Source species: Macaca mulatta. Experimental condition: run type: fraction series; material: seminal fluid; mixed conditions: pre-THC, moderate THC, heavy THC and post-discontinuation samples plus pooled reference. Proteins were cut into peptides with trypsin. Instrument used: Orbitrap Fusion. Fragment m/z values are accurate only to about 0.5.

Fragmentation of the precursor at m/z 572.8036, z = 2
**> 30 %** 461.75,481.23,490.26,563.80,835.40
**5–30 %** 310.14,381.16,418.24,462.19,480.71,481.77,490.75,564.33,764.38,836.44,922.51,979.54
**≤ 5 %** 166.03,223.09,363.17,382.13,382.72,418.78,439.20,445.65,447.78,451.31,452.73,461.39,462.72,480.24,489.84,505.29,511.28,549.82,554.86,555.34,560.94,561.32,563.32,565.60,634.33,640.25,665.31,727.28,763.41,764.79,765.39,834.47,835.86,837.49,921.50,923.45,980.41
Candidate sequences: {"[+304.2071]-LSC[+57.0215]AVSGF": 0.45}
Marked peaks: 223.09: y(2), 310.14: y(3), 727.28: y(7), 418.24: b(1), 665.31: b(3), 835.40: b(5), 922.51: b(6), 979.54: b(7), 462.19: y(5)-H2O, 563.80: precursor-H2O++, 923.45: b(6) iso1, 980.41: b(7) iso1